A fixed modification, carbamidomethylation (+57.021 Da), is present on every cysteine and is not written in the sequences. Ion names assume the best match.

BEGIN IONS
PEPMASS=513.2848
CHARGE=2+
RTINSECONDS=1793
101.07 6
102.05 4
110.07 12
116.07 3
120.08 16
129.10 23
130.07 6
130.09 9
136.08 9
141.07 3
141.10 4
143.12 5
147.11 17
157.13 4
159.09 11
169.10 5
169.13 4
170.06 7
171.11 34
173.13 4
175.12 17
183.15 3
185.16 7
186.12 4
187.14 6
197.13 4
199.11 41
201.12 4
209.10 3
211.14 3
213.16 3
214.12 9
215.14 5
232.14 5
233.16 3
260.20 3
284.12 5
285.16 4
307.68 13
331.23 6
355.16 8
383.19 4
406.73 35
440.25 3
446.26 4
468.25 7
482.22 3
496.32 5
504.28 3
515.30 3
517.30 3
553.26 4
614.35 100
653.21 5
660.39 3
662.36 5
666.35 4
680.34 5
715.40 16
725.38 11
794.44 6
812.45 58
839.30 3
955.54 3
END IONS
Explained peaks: y1 = 147.11, y2 = 260.20, y3 = 331.23, y4 = 446.26, y5 = 517.30, y6 = 614.35, y6++ = 307.68, y7 = 715.40, y8 = 812.45, y8++ = 406.73, b3 = 214.12, y1-H2O = 129.10, y1-NH3 = 130.09, y8-H2O = 794.44, a3 = 186.12, precursor-H2O++ = 504.28, internal PA-CO = 141.10, internal PA = 169.10, internal VP-CO = 169.13, internal PT-CO = 171.11, internal VP = 197.13, internal PT = 199.11, internal PAD = 284.12, internal PADA = 355.16, internal PADAL = 468.25, internal PTPAD = 482.22, internal PTPADA = 553.26
What it could be:
#1 GGVPTPADALK | near certain
Mods: none; Monoisotopic mass: 1024.5553 Da; Precursor error: -0.3 ppm; Bonds covered: 8 of 10; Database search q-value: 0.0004; Protein's organism: Streptomyces albidoflavus; Observed mass: 1024.555 Da; Residues whose order the peaks leave open: G1-V3

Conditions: Protease used: trypsin. Spectra from Orbitrap Exploris 480, fragmentation method HCD.